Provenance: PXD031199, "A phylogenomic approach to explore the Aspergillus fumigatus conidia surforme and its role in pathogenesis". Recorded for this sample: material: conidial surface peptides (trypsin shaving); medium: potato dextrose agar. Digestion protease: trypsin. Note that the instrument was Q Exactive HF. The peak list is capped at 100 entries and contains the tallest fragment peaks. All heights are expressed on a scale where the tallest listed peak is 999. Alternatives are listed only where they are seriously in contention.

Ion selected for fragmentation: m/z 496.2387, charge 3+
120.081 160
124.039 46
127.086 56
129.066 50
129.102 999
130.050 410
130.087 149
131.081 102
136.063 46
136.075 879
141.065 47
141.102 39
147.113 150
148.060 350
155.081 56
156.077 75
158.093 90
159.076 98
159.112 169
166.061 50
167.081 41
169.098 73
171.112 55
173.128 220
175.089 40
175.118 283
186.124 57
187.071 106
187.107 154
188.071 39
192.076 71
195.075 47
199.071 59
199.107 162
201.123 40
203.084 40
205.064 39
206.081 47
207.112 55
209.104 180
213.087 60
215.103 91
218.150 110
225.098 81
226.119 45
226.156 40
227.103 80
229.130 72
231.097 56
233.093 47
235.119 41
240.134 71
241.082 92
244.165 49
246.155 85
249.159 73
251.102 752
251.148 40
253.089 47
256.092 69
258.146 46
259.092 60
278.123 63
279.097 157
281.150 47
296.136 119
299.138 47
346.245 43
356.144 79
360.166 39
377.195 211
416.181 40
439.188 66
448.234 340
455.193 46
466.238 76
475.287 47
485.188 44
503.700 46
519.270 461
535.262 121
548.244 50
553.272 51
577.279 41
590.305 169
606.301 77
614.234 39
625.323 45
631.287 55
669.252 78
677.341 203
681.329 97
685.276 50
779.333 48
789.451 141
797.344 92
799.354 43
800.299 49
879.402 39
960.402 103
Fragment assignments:
y1 +R	175.12
y2 +A	246.16
y3 +M	377.20
y4 +A	448.23
y5 +A	519.27
y6 +A	590.31
y7 +S	677.34
b2 +AH	209.10
b3 +S	296.14
b5 +VA	466.24
b6 +S	553.27
b8 +AG	681.33
y1-NH3	158.09
y2-NH3	229.13
y3-NH3	360.17
y14-NH3++	631.29
b3-H2O	278.12
b6-H2O	535.26
b7-H2O	606.30
b10-H2O	879.40
SVA-H2O internal	240.13
SVA internal	258.15
Ranking:
  AHSVASAGESAAAMAR (prob. 99%)
PTMs: none
Chemical formula: C59H99N21O22S
Calculated monoisotopic mass: 1485.6994 Da
Precursor error: -3.5 ppm
Explained intensity: 26%
Backbone bonds with an ion: 12 of 15
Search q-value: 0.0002